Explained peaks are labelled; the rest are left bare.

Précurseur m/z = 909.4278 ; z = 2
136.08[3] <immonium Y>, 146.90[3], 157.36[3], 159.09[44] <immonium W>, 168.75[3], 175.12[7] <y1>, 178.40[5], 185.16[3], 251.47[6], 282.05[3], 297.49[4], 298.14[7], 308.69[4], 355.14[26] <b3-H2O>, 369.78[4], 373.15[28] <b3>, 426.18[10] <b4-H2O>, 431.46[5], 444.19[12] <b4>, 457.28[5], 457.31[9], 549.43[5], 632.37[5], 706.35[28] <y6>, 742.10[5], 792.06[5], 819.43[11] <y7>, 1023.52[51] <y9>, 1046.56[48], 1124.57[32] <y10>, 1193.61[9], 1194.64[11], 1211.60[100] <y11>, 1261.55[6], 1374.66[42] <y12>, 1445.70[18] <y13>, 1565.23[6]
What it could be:
  EGWAYSTGFISEAIMR [0.99]
Chemical formula: C82H120N20O25S
Matched intensity: 72%
Backbone bonds with an ion: 8 of 15
Order not fixed by the main ion series: E1-W3, G8-F9, S11-M15

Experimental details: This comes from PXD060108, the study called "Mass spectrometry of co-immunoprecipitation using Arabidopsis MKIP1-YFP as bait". Organism(s): Arabidopsis thaliana. Recorded for this sample: strain: Col-0; extract: anti-YFP co-immunoprecipitate. Protease: trypsin. Instrument for these spectra: Q Exactive. Fragments with a clear isotope pattern were recalculated as singly charged ions.